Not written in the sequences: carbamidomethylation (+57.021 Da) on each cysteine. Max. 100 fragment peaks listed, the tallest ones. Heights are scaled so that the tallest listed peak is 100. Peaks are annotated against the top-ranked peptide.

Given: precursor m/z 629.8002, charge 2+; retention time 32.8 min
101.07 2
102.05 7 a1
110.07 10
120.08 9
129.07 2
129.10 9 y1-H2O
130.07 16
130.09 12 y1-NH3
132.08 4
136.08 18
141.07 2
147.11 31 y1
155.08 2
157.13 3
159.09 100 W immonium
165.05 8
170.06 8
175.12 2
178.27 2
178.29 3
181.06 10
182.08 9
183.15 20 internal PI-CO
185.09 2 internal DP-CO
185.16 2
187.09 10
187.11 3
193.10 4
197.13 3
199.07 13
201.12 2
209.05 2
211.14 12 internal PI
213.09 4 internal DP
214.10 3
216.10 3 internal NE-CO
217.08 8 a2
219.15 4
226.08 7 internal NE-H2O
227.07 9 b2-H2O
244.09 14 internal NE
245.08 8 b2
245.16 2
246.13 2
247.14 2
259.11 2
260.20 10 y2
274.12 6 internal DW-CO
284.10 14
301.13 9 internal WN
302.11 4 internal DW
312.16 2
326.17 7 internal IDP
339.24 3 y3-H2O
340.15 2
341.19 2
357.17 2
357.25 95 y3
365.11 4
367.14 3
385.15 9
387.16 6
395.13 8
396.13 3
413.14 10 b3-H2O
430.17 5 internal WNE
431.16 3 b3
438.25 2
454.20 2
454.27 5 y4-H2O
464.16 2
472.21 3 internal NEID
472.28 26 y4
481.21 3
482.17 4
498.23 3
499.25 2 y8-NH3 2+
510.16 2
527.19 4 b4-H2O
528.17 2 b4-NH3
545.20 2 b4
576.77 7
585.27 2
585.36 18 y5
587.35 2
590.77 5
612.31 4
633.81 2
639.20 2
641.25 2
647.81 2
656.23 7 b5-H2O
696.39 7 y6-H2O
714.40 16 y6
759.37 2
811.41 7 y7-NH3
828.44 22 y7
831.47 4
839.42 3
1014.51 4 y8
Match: EDWNEIDPIK (secure)
Modified residues: none
Chemical formula: C56H83N13O20
Calculated mass: 1257.5877 Da
Mass error: -1.5 ppm
Cleavages seen: 8 of 9
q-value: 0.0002
Protein match: Polypeptide N-acetylgalactosaminyltransferase 2 (GALNT2, Q10471)
Species: Homo sapiens
Order not shown by the fragments: E1-D2

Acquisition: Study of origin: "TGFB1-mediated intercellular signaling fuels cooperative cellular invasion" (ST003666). The sample was sourced from Homo sapiens. Recorded for this sample: material: conditioned medium; strain: follower subpopulation. Peptides were generated by digestion with trypsin. The measurements used Thermo Orbitrap Fusion Lumos Tribrid as the mass spectrometer and HCD for fragmentation.